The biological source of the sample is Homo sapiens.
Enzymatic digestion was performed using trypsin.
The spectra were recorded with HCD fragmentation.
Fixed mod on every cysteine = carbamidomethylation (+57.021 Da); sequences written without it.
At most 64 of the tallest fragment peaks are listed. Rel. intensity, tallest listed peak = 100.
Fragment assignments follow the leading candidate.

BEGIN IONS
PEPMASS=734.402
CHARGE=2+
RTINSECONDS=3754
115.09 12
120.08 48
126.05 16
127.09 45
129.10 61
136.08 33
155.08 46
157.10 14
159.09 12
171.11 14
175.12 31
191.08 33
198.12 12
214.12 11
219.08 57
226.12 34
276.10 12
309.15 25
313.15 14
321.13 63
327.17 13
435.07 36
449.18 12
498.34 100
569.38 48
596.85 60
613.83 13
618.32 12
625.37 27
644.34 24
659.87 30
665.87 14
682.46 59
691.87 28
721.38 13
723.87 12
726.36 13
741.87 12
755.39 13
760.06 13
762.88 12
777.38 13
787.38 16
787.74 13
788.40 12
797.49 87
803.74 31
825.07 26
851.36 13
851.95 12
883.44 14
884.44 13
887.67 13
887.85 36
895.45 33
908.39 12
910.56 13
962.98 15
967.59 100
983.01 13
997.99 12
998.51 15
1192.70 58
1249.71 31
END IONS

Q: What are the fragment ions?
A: 175.12 is y1 +R, 498.34 is y4 +PIL, 569.38 is y5 +A, 682.46 is y6 +L, 797.49 is y7 +D, 910.56 is y8 +L, 967.59 is y9 +G, 1192.70 is y11 +PQ, 596.85 is y11++, 1249.71 is y12 +G, 625.37 is y12++, 219.08 is b2 +M[Oxidation]A, 276.10 is b3 +G, 155.08 is b2-CH4SO, 309.15 is b4-CH4SO, 191.08 is a2, 171.11 is int. GL, 198.12 is int. PQ-CO, 226.12 is int. PQ

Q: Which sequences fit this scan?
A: M[Oxidation]AGPQGLDLAPILR (prob. 0.99)

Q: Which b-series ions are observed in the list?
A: b2 and b3.

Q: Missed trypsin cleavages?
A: Missed cleavages: none.

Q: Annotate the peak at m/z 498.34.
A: The ion y4 accounts for m/z 498.34: the last 4 residues (PILR), charge 1+.